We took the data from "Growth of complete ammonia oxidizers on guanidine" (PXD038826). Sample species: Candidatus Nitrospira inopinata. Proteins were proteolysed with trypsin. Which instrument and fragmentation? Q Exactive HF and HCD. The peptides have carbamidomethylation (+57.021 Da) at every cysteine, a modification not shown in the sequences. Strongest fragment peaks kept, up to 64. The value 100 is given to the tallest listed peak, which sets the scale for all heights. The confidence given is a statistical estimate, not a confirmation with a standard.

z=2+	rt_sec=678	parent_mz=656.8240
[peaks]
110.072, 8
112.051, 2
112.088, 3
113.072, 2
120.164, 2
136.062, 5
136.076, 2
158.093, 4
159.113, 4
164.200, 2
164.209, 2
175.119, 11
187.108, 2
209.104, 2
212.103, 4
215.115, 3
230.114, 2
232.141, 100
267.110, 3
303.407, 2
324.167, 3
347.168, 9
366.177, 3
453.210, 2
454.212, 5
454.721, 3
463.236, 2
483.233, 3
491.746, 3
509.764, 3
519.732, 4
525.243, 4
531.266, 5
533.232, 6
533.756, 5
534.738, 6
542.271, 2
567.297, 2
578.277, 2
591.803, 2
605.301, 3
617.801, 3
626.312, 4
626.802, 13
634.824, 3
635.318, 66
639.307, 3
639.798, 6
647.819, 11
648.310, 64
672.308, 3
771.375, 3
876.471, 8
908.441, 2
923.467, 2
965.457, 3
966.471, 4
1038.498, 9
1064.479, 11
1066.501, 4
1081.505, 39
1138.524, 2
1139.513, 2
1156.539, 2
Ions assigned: y1 +R (175.119); y2 +G (232.141); y3 +D (347.168); y5 +GE (533.232); y8²⁺ +HVR (463.236); y9²⁺ +G (491.746); y10²⁺ +T (542.271); y11²⁺ +V (591.803); b2 +[Carbamyl]-SV (230.114); b5 +TGH (525.243); b9 (966.471); b10 +D (1081.505); b11 +G (1138.524); y1-NH3 (158.093); y2-NH3 (215.115); y6-NH3 (672.308); y7-NH3 (771.375); y8-NH3 (908.441); y8-NH3²⁺ (454.721); y9-NH3 (965.457); y9-NH3²⁺ (483.233); y10-NH3 (1066.501); y10-NH3²⁺ (533.756); b2-H2O (212.103); b10-NH3 (1064.479); p-H2O²⁺ (647.819); p-NH3²⁺ (648.310); immonium H (110.072); immonium R-NH3 (112.088)
ID: [Carbamyl]-SVTGHVRGEDGR [0.90]
Theoretical neutral mass: 1311.6280 Da | Explained intensity: 63% | From protein: TldD/PmbA family protein (NITINOP_0809, A0A0S4KRE1) | Organism: Candidatus Nitrospira | Stretches of unproven order: V6-R7, G8-E9